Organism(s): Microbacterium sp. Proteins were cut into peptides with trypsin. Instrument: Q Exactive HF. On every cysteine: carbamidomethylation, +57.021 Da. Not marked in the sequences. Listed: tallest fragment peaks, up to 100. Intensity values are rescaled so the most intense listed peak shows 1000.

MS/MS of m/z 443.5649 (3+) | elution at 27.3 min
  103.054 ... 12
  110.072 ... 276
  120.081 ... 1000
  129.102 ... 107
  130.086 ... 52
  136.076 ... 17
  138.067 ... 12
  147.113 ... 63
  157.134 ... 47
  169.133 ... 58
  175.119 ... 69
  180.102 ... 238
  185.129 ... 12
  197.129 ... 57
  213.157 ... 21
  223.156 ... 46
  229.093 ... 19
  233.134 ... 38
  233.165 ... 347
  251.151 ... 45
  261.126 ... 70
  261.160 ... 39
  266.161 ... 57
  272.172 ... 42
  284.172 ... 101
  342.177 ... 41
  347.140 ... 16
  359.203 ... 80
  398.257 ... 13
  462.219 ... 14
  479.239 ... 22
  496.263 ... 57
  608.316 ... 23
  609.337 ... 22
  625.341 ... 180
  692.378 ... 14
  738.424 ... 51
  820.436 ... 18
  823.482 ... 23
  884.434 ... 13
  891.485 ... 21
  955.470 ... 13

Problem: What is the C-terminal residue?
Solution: It is arginine (R).

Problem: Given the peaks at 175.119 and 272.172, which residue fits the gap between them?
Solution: The step is 97.053; proline (P) has residue mass 97.053 and matches it.

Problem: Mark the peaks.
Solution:
175.119 → y_1
272.172 → y_2
359.203 → y_3
180.102 → y_3(2+)
496.263 → y_4
609.337 → y_5
884.434 → y_8
955.470 → y_9
261.126 → b_2
342.177 → y_3-NH3
479.239 → y_4-NH3
820.436 → y_8-CH4SO
197.129 → b_2-CH4SO
233.134 → a_2
347.140 → internal AGAM(ox)
110.072 → immonium H

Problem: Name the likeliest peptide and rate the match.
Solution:
* IM(ox)LAGAM(ox)IHSPR (confidence 99%)

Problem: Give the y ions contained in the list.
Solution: y1, y2, y3, y4, y5, y8 and y9.

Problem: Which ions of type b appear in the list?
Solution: b2.

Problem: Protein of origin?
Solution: ATP-binding cassette domain-containing protein (PWF71_05685, A0AAJ5VDD9, Microbacterium maritypicum), residues 537 to 548; it is shared, with other genes numbering 3.

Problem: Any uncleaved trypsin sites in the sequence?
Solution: Zero.